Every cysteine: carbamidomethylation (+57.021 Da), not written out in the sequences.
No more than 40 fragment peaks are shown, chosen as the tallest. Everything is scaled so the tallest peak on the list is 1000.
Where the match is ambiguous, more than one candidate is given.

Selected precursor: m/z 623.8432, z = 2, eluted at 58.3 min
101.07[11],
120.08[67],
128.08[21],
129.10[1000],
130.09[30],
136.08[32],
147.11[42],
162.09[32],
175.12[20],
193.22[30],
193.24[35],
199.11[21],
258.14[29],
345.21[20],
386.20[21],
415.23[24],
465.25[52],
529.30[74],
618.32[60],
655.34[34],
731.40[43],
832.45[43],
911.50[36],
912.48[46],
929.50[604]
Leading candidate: [+42.0106]-FKPTLSQQQK
Probability correct: 0.99
Modifications: acetylation on the N-terminus | Formula: C56H91N15O17 | Precursor error: +0.1 ppm | Bond coverage: 6 of 9 | Taxon: Homo sapiens | Precursor neutral mass: 1245.672 Da
Explained peaks:
- 101.07: immonium Q
- 120.08: immonium F
- 129.10: y1-H2O
- 130.09: y1-NH3
- 147.11: y1
- 162.09: a1
- 199.11: int(PT)
- 258.14: y2-NH3
- 386.20: y3-NH3
- 415.23: b3
- 465.25: y8^2+
- 529.30: y9^2+
- 618.32: y5
- 655.34: int(PTLSQQ)
- 731.40: y6
- 832.45: y7
- 911.50: y8-H2O
- 912.48: y8-NH3
- 929.50: y8

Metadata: Material from Homo sapiens was analysed. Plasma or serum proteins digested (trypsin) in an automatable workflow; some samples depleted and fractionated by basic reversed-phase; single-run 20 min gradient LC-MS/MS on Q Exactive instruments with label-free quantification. Sample details: extract: depleted plasma, basic reversed-phase peptide fraction; fraction: 7. Proteolysis: trypsin. Which fragmentation method? HCD.